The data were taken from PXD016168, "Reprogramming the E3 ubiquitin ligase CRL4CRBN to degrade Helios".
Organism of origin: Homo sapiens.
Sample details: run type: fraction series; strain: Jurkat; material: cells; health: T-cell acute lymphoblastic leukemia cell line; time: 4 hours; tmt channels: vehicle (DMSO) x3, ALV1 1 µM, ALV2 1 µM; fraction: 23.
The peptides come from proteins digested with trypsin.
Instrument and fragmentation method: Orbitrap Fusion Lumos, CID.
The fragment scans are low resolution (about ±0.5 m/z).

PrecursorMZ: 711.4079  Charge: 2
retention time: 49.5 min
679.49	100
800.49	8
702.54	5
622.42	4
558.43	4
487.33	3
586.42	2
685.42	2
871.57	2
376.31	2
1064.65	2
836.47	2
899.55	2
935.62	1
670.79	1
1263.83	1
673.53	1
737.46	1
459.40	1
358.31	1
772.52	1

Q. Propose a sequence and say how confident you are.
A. [TMT6plex]-QEVVDVM[Oxidation]K[TMT6plex]
Certainty: 99%

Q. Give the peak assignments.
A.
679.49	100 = ?
800.49	8 = b5
702.54	5 = precursor-H2O²⁺
622.42	4 = y3
558.43	4 = a3
487.33	3 = b2
586.42	2 = b3
685.42	2 = b4
871.57	2 = ?
376.31	2 = y1
1064.65	2 = ?
836.47	2 = ?
899.55	2 = b6
935.62	1 = ?
670.79	1 = ?
1263.83	1 = ?
673.53	1 = ?
737.46	1 = ?
459.40	1 = ?
358.31	1 = ?
772.52	1 = ?

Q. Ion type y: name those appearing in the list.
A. y1 and y3.

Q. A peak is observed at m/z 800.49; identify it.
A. The signal at m/z 800.49 corresponds to b5, namely the first 5 residues (QEVVD), charge 1+.

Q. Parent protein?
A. Golgin subfamily A member 4 (GOLGA4, Q13439), residues 464 to 471.